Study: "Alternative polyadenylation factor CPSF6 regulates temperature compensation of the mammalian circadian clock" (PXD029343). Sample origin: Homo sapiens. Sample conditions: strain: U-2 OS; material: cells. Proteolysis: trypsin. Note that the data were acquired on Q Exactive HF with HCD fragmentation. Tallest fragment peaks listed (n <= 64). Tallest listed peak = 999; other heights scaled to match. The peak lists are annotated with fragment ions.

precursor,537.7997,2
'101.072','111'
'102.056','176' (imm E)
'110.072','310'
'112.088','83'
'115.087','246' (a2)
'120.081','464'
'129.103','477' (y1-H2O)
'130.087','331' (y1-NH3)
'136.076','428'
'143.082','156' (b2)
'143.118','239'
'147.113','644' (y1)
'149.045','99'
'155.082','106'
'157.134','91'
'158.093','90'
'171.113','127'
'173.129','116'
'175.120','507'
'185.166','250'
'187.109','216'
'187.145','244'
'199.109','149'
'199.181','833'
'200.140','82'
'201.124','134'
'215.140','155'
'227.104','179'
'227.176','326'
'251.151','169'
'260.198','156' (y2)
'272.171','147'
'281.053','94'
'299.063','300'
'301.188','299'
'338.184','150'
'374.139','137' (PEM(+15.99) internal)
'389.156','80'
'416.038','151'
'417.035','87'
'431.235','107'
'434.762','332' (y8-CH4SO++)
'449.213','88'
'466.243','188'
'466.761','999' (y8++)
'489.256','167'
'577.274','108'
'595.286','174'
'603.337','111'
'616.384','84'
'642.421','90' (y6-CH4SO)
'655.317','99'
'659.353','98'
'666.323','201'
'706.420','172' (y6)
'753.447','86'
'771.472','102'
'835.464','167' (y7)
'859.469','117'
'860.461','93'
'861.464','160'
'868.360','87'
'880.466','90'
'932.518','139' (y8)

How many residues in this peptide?
10 residues.

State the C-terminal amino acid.
Residue: lysine (K).

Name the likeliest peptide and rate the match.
{"AAPEM(+15.99)VSLLK": "secure, 99%"}

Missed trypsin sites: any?
Zero.

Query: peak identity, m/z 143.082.
m/z 143.082 corresponds to b2, i.e. the first 2 residues (AA), charge 1+.

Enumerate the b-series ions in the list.
b2.

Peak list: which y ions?
y1, y2, y6, y7 and y8.